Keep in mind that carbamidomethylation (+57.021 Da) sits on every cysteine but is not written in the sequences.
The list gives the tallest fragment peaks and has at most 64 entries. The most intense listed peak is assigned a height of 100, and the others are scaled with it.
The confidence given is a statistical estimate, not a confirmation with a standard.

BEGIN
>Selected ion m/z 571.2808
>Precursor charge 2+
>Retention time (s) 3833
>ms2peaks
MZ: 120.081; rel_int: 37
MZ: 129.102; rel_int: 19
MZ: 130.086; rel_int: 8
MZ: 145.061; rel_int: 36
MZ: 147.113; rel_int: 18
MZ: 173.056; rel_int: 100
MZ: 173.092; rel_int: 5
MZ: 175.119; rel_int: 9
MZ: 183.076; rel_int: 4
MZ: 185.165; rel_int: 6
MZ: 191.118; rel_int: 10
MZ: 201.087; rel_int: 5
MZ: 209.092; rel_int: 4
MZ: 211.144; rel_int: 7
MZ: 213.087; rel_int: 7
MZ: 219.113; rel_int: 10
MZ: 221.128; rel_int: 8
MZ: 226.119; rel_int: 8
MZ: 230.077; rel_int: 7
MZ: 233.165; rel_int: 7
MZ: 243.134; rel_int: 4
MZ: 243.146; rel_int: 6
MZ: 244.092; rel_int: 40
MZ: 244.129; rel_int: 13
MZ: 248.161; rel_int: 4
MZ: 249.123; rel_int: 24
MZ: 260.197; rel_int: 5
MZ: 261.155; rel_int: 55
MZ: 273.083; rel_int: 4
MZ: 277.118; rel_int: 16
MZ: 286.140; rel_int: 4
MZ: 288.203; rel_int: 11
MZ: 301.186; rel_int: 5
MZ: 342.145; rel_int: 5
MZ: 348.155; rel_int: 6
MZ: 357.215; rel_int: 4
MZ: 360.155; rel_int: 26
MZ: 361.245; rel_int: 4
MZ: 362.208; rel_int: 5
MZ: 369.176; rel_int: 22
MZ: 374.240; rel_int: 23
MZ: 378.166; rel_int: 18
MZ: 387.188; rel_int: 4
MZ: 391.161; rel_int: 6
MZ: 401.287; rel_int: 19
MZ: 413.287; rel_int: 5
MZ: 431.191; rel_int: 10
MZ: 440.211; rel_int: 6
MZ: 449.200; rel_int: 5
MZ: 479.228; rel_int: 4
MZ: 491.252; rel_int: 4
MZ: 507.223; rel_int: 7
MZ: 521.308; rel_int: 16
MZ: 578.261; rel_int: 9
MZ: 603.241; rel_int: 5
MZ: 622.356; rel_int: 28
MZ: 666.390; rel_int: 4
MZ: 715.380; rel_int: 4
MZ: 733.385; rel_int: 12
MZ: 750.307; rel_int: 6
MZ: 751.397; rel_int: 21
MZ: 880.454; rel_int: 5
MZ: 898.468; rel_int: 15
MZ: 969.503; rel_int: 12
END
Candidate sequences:
1. [Carbamyl]-EAFETFINK (99%)
Mods: carbamylation on the N-terminus; Chemical formula: C52H76N12O17; Calculated mass: 1140.5451 Da; Precursor error: +1.7 ppm; Share of listed intensity explained: 75%; Bonds covered: 8 of 8; Species: Homo sapiens; Neutral mass: 1140.547 Da
What each peak is: 147.113 y1, 261.155 y2, 374.240 y3, 521.308 y4, 622.356 y5, 751.397 y6, 898.468 y7, 969.503 y8, 173.056 b1, 244.092 b2, 391.161 b3, 129.102 y1-H2O, 130.086 y1-NH3, 243.146 y2-H2O, 244.129 y2-NH3, 357.215 y3-NH3, 733.385 y6-H2O, 880.454 y7-H2O, 603.241 b5-H2O, 750.307 b6-H2O, 145.061 a1, 191.118 AF-CO internal, 219.113 AF internal, 221.128 TF-CO internal, 249.123 TF internal, 277.118 FE internal, 348.155 AFE internal, 360.155 FET-H2O internal, 362.208 TFI internal, 378.166 FET internal, 449.200 AFET internal, 491.252 ETFI internal, 120.081 imm F

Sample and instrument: Taxonomy: Homo sapiens. Recorded for this sample: clinical group: histologically normal; time: adult; material: CD4+ T cells; extract: basic reversed-phase peptide fractionation; method: basic reversed-phase fractionation, LTQ Orbitrap Elite; fraction: 05. The digest was prepared with trypsin. Fragmentation | HCD.